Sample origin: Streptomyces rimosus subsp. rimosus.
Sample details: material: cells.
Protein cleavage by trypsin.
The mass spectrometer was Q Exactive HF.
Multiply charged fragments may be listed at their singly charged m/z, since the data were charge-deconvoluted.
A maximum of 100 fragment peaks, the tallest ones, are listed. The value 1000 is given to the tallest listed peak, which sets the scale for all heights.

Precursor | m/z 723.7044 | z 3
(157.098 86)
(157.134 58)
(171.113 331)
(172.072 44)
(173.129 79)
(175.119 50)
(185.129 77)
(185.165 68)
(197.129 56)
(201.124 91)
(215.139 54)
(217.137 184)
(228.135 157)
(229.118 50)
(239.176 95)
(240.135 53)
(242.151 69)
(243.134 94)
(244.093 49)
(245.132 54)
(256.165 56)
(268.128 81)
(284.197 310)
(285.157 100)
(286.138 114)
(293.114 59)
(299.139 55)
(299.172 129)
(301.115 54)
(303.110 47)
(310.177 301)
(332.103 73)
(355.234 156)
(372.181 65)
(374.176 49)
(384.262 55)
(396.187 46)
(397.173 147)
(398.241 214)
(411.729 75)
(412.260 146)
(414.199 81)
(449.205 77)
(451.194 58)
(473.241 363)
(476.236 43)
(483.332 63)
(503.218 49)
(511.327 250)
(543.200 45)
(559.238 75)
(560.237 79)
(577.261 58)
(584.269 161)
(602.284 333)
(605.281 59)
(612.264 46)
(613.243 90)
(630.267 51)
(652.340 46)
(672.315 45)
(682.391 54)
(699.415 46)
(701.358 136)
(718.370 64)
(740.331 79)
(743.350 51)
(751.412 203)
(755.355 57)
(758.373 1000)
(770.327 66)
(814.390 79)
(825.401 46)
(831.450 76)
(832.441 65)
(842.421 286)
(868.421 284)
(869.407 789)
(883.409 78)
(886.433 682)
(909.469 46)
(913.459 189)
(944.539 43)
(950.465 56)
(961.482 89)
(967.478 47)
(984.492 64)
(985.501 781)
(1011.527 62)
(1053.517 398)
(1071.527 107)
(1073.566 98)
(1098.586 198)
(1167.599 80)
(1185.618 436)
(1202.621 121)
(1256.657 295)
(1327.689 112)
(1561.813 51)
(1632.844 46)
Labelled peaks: {"310.177": "y2", "473.241": "y3", "602.284": "y4", "701.358": "y5", "758.373": "y6", "886.433": "y7", "985.501": "y8", "1098.586": "y9", "1185.618": "y10", "1256.657": "y11", "1327.689": "y12", "171.113": "b2", "284.197": "b3", "355.234": "b4", "412.260": "b5", "511.327": "b6", "682.391": "b8", "842.421": "b9", "913.459": "b10", "984.492": "b11", "1071.527": "b12", "584.269": "y4-H2O", "868.421": "y7-H2O", "869.407": "y7-NH3", "825.401": "b9-NH3", "1053.517": "b12-H2O", "384.262": "a5", "483.332": "a6", "157.098": "internal GV", "157.134": "internal AI-CO", "172.072": "internal GN", "173.129": "internal SL-CO", "185.129": "internal AI", "201.124": "internal SL", "228.135": "internal VQ", "229.118": "internal VE", "242.151": "internal IAG", "256.165": "internal AIA", "268.128": "internal GVE-H2O", "285.157": "internal VQG", "286.138": "internal GVE", "293.114": "internal EY", "303.110": "internal C[Carbamidomethyl]AA", "332.103": "internal GNC[Carbamidomethyl]", "398.241": "internal LVQG", "414.199": "internal QGVE", "449.205": "internal GVEY"}
Best match: VAIAGVGNC[Carbamidomethyl]AASLVQGVEYYK
Confidence: confident
Molecular formula: C96H153N25O30S; Calculated monoisotopic mass: 2168.0936 Da; Mass error: -1.0 ppm; Explained intensity: 73%; Source protein: Inositol-3-phosphate synthase (ino1, A0ABY3Z214); Location: 6-26; Species: Streptomyces rimosus; Precursor neutral mass: 2168.091 Da